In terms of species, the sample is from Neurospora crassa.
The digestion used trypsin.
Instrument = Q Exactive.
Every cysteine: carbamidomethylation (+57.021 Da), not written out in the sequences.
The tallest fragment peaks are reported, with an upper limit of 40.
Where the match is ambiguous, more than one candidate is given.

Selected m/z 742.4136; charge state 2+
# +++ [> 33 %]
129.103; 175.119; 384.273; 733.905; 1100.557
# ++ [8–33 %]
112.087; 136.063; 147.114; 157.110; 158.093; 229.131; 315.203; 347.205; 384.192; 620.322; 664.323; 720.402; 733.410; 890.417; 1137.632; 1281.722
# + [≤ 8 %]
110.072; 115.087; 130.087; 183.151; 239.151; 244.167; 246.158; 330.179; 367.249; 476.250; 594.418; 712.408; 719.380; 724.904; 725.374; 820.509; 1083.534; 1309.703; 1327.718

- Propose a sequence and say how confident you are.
  KVRPLPESTETAR 99%

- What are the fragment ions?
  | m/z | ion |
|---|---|
| 112.087 | imm(R-NH3) |
| 157.110 | y1-H2O |
| 158.093 | y1-NH3 |
| 175.119 | y1 |
| 229.131 | y2-NH3 |
| 246.158 | y2 |
| 330.179 | y3-NH3 |
| 347.205 | y3 |
| 367.249 | b3-NH3 |
| 384.273 | b3 |
| 476.250 | y4 |
| 594.418 | b5 |
| 620.322 | y11-NH3^2 |
| 664.323 | y6 |
| 733.410 | parent-H2O^2 |
| 733.905 | parent-NH3^2 |
| 820.509 | b7 |
| 890.417 | y8 |
| 1083.534 | y10-NH3 |
| 1100.557 | y10 |
| 1137.632 | b10 |
| 1281.722 | a12 |
| 1309.703 | b12 |

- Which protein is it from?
  MICOS complex subunit mic19 (NCU02013, Q7SFL9), residues 110 to 122.